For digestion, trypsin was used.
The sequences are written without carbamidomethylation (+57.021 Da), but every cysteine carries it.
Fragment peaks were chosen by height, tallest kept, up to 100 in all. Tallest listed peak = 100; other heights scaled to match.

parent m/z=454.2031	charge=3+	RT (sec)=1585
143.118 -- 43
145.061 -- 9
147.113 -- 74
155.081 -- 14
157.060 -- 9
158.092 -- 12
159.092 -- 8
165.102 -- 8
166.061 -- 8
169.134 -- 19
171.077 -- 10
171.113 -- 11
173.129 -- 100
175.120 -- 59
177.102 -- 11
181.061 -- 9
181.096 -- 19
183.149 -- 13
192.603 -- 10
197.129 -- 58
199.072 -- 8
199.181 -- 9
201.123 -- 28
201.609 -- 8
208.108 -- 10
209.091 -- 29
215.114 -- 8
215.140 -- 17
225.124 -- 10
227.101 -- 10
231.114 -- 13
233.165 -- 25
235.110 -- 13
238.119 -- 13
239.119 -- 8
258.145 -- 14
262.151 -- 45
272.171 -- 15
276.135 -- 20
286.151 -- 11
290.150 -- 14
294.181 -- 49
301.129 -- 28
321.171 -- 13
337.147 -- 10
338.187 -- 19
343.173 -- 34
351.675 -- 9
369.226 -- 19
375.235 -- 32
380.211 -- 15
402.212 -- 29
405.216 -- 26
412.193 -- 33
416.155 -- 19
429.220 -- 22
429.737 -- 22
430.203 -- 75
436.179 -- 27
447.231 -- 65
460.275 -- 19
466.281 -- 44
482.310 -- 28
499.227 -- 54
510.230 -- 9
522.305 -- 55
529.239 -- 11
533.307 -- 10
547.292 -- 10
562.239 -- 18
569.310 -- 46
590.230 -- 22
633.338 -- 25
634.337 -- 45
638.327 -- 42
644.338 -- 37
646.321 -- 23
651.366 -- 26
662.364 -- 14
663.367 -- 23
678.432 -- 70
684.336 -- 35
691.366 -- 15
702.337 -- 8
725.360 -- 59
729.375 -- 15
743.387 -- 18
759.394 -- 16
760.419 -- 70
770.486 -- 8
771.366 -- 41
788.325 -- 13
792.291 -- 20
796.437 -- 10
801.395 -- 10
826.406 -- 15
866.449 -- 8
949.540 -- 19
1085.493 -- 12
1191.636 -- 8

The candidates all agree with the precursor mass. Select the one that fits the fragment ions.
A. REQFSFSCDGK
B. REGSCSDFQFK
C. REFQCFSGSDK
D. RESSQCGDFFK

B fits best.

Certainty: 99%
Assigned peaks: 147.113 [y1]; 294.181 [y2]; 569.310 [y4]; 684.336 [y5]; 771.366 [y6]; 286.151 [b2]; 343.173 [b3]; 430.203 [b4]; 590.230 [b5]; 792.291 [b7]; 405.216 [y3-NH3]; 412.193 [b4-H2O]; 402.212 [a4]; 562.239 [a5]